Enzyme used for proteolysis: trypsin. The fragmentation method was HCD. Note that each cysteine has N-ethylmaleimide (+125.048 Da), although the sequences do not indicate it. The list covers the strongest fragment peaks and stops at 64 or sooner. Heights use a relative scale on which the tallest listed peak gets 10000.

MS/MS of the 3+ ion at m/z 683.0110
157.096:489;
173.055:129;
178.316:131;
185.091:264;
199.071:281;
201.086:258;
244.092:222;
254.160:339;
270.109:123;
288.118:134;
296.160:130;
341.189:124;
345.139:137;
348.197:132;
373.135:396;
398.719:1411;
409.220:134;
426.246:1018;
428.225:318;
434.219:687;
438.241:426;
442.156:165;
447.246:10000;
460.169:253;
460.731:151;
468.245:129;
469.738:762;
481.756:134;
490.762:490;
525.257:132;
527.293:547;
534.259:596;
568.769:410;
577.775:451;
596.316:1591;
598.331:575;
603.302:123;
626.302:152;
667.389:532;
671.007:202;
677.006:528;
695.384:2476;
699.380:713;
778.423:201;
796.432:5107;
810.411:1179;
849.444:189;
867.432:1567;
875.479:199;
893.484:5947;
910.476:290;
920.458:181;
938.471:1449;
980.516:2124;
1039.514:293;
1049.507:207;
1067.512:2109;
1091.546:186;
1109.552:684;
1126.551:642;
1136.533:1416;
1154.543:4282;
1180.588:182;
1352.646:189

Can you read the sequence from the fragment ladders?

Neutral mass 2046.011 Da (precursor m/z 683.0110, 3+).

y-ion series, C-terminus onward, starting at 19.018 (water plus a proton):
y 426.246: +407.228 = an unread stretch
y 527.293: +101.047 = T
y 598.331: +71.038 = A
y 699.380: +101.049 = T
y 796.432: +97.052 = P
y 893.484: +97.052 = P
y 980.516: +87.032 = S
y 1109.552: +129.036 = E
y 1180.588: +71.036 = A
y 1352.646: +172.058 = a gap that may be D + G (this step gives no order)
Gap between the last y ion and the whole peptide (MH+): 694.37 = an unread stretch

b fragments, read from the N-terminus, starting with one proton (1.007):
b2 254.160: +253.153 = a gap that may be P + R (this step gives no order)
b3 341.189: +87.029 = S
b4 428.225: +87.036 = S
b6 596.316: +168.091 = a gap that may be A + P (this step gives no order)
b7 695.384: +99.068 = V
b8 810.411: +115.027 = D
b9 867.432: +57.021 = G
b10 938.471: +71.039 = A
b11 1067.512: +129.041 = E
b12 1154.543: +87.031 = S

What the steps support is [253.153]SS[168.091]VDGAESPPTAT[407.228]; they leave the rest open.

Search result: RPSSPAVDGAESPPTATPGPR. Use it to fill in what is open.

- RP: calculated 253.154, observed 253.153
- PA: calculated 168.090, observed 168.091
- PGPR: calculated 407.228, observed 407.228
Peptide mass: 2046.013 Da (calculated).

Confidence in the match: confident, 99%
Ion assignments: y4 426.246, y5 527.293, y6 598.331, y7 699.380, y8 796.432, y8²⁺ 398.719, y9 893.484, y9²⁺ 447.246, y10 980.516, y10²⁺ 490.762, y11 1109.552, y12 1180.588, y14 1352.646, b2 254.160, b3 341.189, b4 428.225, b6 596.316, b7 695.384, b7²⁺ 348.197, b8 810.411, b9 867.432, b9²⁺ 434.219, b10 938.471, b10²⁺ 469.738, b11 1067.512, b11²⁺ 534.259, b12 1154.543, b12²⁺ 577.775, b13²⁺ 626.302, y4-NH3 409.220, y8-H2O 778.423, y9-H2O 875.479, y9-H2O²⁺ 438.241, y10-H2O²⁺ 481.756, y11-H2O 1091.546, b10-H2O 920.458, b10-H2O²⁺ 460.731, b11-H2O 1049.507, b11-H2O²⁺ 525.257, b12-H2O 1136.533, b12-H2O²⁺ 568.769, a7 667.389, a10 910.476, a11 1039.514, a12 1126.551, precursor-H2O³⁺ 677.006, internal PS-CO 157.096, internal DG 173.055, internal PS 185.091, internal AE 201.086, internal DGA 244.092, internal AES-H2O 270.109, internal AES 288.118, internal PPT 296.160, internal GAES 345.139, internal DGAE 373.135, internal PPTAT 468.245